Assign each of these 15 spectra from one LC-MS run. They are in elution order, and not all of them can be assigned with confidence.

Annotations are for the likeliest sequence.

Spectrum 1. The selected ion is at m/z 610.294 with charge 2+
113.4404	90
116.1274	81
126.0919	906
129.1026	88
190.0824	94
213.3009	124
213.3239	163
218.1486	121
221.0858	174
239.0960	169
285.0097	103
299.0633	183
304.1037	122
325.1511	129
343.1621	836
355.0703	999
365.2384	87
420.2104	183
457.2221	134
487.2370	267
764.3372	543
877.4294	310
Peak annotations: {"y2": 218.1486, "y4": 420.2104, "y7": 764.3372, "y8": 877.4294, "b3": 343.1621, "y1-H2O": 129.1026, "b3-H2O": 325.1511, "immonium K(ac)-NH3": 126.0919}
Shortlist:
1) DGK[+42.0106]ISEQSDAK	good
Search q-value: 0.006 | Protein: ATP synthase F(1) complex subunit alpha, mitochondrial (ATP5F1A, P25705) | Location: 529-539 | Species: Homo sapiens | Observed mass: 1218.573 Da | Specificity: one end was not made by the enzyme

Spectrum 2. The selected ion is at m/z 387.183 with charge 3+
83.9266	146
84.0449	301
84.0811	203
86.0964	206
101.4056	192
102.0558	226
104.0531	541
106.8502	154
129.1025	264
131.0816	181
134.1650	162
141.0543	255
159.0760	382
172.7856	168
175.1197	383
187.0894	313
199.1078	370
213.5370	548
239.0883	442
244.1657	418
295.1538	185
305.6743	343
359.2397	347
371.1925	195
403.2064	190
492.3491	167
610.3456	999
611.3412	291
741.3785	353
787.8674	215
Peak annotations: {"y1": 175.1197, "y3": 359.2397, "y6": 610.3456, "y6 2+": 305.6743, "y7": 741.3785, "y7 2+": 371.1925, "b2": 159.0760, "a2": 131.0816, "immonium E-H2O": 84.0449, "immonium L/I": 86.0964, "immonium E": 102.0558, "immonium M": 104.0531}
Shortlist:
1) TGEMMGGHAIR	firm
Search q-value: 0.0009 | Protein: Cathepsin B (CTSB, P07858) | Location: 271-281 | Species: Homo sapiens | Observed mass: 1158.527 Da | Specificity: one end was not made by the enzyme

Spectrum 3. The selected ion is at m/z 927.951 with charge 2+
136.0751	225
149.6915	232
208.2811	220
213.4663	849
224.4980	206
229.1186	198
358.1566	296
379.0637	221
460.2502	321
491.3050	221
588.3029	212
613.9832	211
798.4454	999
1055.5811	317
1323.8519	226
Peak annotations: {"y4": 460.2502, "y5": 588.3029, "y7": 798.4454, "y9": 1055.5811, "b2": 229.1186, "b3": 358.1566, "immonium Y": 136.0751}
Shortlist:
1) IDEYDYSK[+42.0106]PIQGQQK at M+1	good
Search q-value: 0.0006 | Protein: Succinate dehydrogenase [ubiquinone] flavoprotein subunit, mitochondrial (SDHA, P31040) | Location: 601-615 | Species: Homo sapiens | Observed mass: 1853.887 Da (M+1 peak)

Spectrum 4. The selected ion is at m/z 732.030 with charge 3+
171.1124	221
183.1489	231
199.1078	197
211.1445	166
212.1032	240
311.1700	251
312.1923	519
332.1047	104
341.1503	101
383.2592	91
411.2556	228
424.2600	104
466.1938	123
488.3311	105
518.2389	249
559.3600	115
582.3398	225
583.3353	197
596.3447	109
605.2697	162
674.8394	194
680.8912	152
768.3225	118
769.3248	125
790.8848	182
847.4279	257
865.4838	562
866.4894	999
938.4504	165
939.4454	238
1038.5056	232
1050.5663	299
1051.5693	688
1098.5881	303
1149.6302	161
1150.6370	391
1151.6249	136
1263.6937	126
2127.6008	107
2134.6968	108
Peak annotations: {"y5": 559.3600, "y10": 1098.5881, "y14 2+": 790.8848, "y15 2+": 847.4279}
Shortlist:
1) EAEK[+42.0106]LESEHPDQAQAILSR at M+1	tentative
Observed mass: 2193.068 Da (M+1 peak)

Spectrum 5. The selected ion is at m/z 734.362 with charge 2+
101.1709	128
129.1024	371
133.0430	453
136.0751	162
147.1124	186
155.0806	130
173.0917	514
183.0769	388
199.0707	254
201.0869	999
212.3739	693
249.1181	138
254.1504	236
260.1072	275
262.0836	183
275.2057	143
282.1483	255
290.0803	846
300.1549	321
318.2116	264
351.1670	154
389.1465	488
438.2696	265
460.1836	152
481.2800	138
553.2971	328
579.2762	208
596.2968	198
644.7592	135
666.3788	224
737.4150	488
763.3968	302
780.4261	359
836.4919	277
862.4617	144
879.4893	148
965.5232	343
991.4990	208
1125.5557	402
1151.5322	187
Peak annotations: {"y1": 147.1124, "y2": 318.2116, "y3": 481.2800, "y4": 596.2968, "y6": 780.4261, "y7": 879.4893, "b2": 201.0869, "b3": 300.1549, "b4": 460.1836, "y1-H2O": 129.1024, "y4-NH3": 579.2762, "y6-NH3": 763.3968, "y7-NH3": 862.4617, "y8-NH3": 991.4990, "y9-NH3": 1151.5322, "b2-H2O": 183.0769, "b3-H2O": 282.1483, "a2": 173.0917, "int(VC[+57.0215])": 260.1072, "int(C[+57.0215]E-CO)": 262.0836, "int(C[+57.0215]E)": 290.0803, "int(VC[+57.0215]E)": 389.1465, "immonium C(cam)": 133.0430, "immonium Y": 136.0751}
Shortlist:
1) EAVC[+57.0215]EVALDYK[+43.0058]K	speculative
Observed mass: 1466.709 Da

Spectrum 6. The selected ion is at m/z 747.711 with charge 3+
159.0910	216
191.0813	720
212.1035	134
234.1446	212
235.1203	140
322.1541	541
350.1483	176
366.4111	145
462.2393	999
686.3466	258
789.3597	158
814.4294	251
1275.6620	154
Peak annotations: {"y2": 234.1446, "y4": 462.2393, "y11": 1275.6620, "b2": 350.1483, "a2": 322.1541, "int(PH)": 235.1203, "immonium W": 159.0910}
Shortlist:
1) YWGTATTGKPHVAYFVPMSK	tentative
Observed mass: 2240.111 Da

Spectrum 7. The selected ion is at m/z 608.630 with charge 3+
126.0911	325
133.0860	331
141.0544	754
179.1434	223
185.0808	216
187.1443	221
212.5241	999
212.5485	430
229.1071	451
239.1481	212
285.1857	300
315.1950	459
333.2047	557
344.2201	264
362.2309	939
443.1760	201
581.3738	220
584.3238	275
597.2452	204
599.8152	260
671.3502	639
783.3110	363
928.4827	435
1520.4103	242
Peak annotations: {"y4": 584.3238, "y5": 671.3502, "y7": 928.4827, "b5": 597.2452, "b7": 783.3110, "immonium K(ac)-NH3": 126.0911}
Shortlist:
1) HELGC[+57.0215]EGISK[+42.0106]SYVFR	good
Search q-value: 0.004 | Protein: Protein transport protein Sec23A (SEC23A, Q15436) | Location: 176-190 | Species: Homo sapiens | Observed mass: 1822.868 Da | Specificity: one end was not made by the enzyme

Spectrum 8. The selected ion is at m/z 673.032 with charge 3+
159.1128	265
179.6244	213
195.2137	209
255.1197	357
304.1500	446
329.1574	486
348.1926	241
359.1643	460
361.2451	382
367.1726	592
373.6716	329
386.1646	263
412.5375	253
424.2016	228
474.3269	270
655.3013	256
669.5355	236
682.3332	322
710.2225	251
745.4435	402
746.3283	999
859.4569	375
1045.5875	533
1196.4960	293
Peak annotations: {"y3": 361.2451, "y4": 474.3269, "y7": 745.4435, "y10": 1045.5875, "b7": 746.3283, "b7 2+": 373.6716, "b7-CH4SO": 682.3332, "int(VNGD)": 386.1646}
Shortlist:
1) GMAKPNM[+15.9949]IISVNGDVITIK	fair
2) GM[+15.9949]AKPNMIISVNGDVITIK	speculative
Positional isomers that this scan does not fully resolve.
Protein: Fatty acid-binding protein, adipocyte (FABP4, P15090) | Location: 35-53 | Species: Homo sapiens | Observed mass: 2016.074 Da

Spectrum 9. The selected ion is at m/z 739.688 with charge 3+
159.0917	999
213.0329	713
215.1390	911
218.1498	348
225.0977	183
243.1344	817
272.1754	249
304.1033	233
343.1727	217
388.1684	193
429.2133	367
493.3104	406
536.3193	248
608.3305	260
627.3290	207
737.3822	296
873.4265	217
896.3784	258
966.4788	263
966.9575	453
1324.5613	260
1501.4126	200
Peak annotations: {"y2": 218.1498, "b2": 243.1344, "b3": 429.2133, "b11": 1324.5613, "a2": 215.1390, "int(SH)": 225.0977, "immonium W": 159.0917}
Shortlist:
1) IEWLESHQDADIEDFK[+42.0106]AK at M+1	tentative
Observed mass: 2216.042 Da (M+1 peak)

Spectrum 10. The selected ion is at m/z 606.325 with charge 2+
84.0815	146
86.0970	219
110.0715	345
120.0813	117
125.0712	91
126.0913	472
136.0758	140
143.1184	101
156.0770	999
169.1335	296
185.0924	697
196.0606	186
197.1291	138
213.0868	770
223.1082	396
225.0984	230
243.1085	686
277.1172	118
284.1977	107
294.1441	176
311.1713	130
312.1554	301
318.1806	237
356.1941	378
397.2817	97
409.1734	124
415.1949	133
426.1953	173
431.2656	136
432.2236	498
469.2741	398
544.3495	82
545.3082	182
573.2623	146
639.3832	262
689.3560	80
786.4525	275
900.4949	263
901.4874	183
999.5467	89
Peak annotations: none made
Shortlist: none found
Observed mass: 1210.635 Da

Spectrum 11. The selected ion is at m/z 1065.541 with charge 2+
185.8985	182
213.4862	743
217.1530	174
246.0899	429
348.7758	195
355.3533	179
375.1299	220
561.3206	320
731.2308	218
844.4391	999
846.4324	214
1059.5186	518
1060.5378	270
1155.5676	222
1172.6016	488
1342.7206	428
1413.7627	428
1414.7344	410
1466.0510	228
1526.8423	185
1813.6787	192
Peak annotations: {"y4": 561.3206, "y7": 844.4391, "y9": 1059.5186, "y10": 1172.6016, "y11": 1342.7206, "y12": 1413.7627, "y13": 1526.8423, "b2": 246.0899, "b3": 375.1299, "y10-NH3": 1155.5676}
Shortlist:
1) NMEAGTLAK[+42.0106]LNTPGELC[+57.0215]IR	firm
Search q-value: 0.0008 | Protein: Medium-chain acyl-CoA ligase ACSF2, mitochondrial (ACSF2, Q96CM8) | Location: 446-464 | Species: Homo sapiens | Observed mass: 2129.067 Da | Specificity: one end was not made by the enzyme

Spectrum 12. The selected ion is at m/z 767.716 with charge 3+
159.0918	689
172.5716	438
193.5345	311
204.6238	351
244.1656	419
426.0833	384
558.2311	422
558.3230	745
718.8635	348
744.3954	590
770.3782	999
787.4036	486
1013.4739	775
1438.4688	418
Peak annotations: {"y2": 244.1656, "b5": 558.2311, "b7": 770.3782, "b9": 1013.4739, "immonium W": 159.0918}
Shortlist:
1) EGAHYLVWGVSSDLWGEK[+42.0106]PK at M+1	tentative
Observed mass: 2300.126 Da (M+1 peak)

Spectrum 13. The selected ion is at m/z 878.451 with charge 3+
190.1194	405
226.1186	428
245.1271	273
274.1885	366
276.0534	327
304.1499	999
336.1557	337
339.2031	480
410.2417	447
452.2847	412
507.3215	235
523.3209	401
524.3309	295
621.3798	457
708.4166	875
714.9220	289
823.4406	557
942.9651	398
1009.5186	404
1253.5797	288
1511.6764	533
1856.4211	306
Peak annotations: {"y2": 274.1885, "y4": 524.3309, "y5": 621.3798, "y6": 708.4166, "y7": 823.4406, "y8": 1009.5186, "y10": 1253.5797, "y12": 1511.6764, "b4": 410.2417, "b5": 523.3209, "int(PQ)": 226.1186, "int(PF)": 245.1271, "int(PQL)": 339.2031, "int(PQLL)": 452.2847}
Shortlist:
1) APQLLIAPFK[+42.0106]EEDEWDSPHIVR at M+1	good
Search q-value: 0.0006 | Protein: Prolyl 4-hydroxylase subunit alpha-2 (P4HA2, O15460) | Location: 319-340 | Species: Homo sapiens | Observed mass: 2632.331 Da (M+1 peak)

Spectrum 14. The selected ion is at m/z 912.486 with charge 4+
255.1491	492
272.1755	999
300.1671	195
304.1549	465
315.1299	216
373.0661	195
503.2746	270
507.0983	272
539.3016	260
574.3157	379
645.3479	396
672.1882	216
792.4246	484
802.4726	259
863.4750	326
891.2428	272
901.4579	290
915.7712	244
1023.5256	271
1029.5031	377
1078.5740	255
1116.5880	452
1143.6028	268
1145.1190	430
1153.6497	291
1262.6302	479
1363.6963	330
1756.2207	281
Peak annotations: {"y8": 802.4726, "y11": 1153.6497, "y16 2+": 863.4750, "y21 2+": 1145.1190, "b2": 300.1671, "b19-NH3 2+": 1116.5880, "a2": 272.1755}
Shortlist:
1) WLSVLEEK[+42.0106]AMKPVETHSLQMLHTILSTGSPLK at M+1	speculative
2) WLSVLEEKAMK[+42.0106]PVETHSLQMLHTILSTGSPLK at M+1	speculative
Positional isomers that this scan does not fully resolve.
Observed mass: 3645.915 Da (M+1 peak)

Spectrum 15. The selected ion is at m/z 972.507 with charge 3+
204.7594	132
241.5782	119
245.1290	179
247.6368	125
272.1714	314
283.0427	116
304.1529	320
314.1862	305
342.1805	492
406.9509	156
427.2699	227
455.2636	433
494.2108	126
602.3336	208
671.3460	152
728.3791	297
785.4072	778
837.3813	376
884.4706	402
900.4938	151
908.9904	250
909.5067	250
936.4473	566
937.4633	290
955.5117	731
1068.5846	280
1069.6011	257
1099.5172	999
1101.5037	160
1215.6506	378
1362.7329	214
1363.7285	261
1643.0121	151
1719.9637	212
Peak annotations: {"y2": 272.1714, "y6": 728.3791, "y7": 785.4072, "y8": 884.4706, "y9": 955.5117, "y10": 1068.5846, "y11": 1215.6506, "y12": 1362.7329, "y15": 1719.9637, "y16 2+": 908.9904, "b4": 494.2108, "b7": 837.3813, "b8": 936.4473, "b9": 1099.5172, "y16-NH3 2+": 900.4938, "int(PF)": 245.1290, "int(PPF)": 342.1805, "int(PPFL)": 455.2636, "int(PPFLF)": 602.3336, "y12 isotope": 1363.7285}
Shortlist:
1) [+43.0058]-AHQNTLEVYPPFLFFLAVGGVYHPR	tentative
Observed mass: 2914.499 Da

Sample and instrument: The origin of the sample is Homo sapiens. The sample: strain: SGBS; material: differentiating adipocytes (cells); treatment: adipogenic differentiation; extract: acetyl-lysine immunoaffinity enriched peptides. Cleaved with trypsin. Measured on Q Exactive HF.